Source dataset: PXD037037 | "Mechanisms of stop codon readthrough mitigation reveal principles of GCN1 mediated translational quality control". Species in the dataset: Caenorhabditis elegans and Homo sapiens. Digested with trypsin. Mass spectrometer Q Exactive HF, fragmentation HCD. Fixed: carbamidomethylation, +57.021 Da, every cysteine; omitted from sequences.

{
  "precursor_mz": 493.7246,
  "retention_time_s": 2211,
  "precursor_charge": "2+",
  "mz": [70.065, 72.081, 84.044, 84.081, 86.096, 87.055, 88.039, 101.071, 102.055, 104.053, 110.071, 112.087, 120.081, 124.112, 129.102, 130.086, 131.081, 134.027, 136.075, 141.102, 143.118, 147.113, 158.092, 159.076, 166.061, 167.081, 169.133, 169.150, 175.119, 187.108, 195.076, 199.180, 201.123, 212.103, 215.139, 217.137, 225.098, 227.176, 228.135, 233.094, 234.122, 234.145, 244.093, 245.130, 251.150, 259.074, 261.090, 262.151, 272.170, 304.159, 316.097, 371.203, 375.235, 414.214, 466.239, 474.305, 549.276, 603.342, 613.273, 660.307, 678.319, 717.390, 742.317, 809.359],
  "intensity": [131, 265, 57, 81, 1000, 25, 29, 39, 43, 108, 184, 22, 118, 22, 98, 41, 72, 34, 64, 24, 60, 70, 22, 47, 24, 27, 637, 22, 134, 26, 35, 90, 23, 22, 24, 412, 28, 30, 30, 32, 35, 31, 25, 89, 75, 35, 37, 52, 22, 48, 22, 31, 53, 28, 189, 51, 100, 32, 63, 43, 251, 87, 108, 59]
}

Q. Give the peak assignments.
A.
86.096 Imm-L/I
217.137 a2
678.319 y6-CH4SO
466.239 y4
175.119 y1
120.081 Imm-F
104.053 Imm-M
742.317 y6
549.276 y5-CH4SO
245.130 b2
613.273 y5
809.359 y7-CH4SO
84.044 Imm-E-H2O
262.151 y2
102.055 Imm-E
112.087 Imm-R-NH3
158.092 y1-NH3

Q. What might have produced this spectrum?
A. LMEM(ox)GFSR
Estimated confidence: 99%

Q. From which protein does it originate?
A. Ubiquitin-associated domain-containing protein 2 (UBAC2, Q8NBM4, Homo sapiens), residues 313 to 320 (other genes whose proteins hold it: 1).

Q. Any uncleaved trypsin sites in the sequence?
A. Missed cleavages: none.